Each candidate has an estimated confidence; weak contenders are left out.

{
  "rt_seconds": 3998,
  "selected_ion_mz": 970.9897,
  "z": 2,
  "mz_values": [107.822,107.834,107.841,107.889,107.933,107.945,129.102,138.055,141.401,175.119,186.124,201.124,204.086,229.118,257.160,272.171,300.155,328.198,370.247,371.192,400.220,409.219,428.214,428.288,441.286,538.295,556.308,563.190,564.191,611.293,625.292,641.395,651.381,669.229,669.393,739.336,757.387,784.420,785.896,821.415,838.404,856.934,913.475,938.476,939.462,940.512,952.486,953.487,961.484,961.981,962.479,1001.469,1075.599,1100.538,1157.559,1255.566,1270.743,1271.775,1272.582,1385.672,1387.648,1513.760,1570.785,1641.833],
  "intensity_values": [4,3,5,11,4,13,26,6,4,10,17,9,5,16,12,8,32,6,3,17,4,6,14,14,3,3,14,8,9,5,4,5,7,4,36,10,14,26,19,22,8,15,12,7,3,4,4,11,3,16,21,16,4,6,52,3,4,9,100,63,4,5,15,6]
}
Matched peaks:
  175.119 y1
  186.124 int(GK)
  201.124 a2
  229.118 b2
  257.160 int(AGK)
  300.155 b3
  328.198 int(AAGK)
  370.247 int(AGKI)
  371.192 b4
  400.220 a5
  409.219 y3
  428.214 b5
  538.295 b6-H2O
  556.308 b6
  625.292 y5
  641.395 a7
  651.381 b7-H2O
  669.393 b7
  739.336 y6
  757.387 y13^2
  784.420 b8
  785.896 y14^2
  821.415 y15^2
  838.404 y7
  856.934 y16^2
  913.475 y17^2
  940.512 b10
  961.981 parent-H2O^2
  962.479 parent-NH3^2
  1001.469 y8
  1100.538 y9
  1157.559 y10
  1255.566 y11-NH3
  1272.582 y11
  1385.672 y12
  1513.760 y13
  1570.785 y14
  1641.833 y15
Sequences that fit:
#1 DLAAGKIDGVYVNSEYAR (confidence 99%)
Precursor mass error: +0.5 ppm; Bond coverage: 15 of 17

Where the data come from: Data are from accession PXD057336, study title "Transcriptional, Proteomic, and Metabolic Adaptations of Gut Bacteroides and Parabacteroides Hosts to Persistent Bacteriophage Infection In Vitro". Peptides were produced with trypsin as the protease. Tandem mass spectra were obtained on Orbitrap Exploris 480 by means of HCD fragmentation.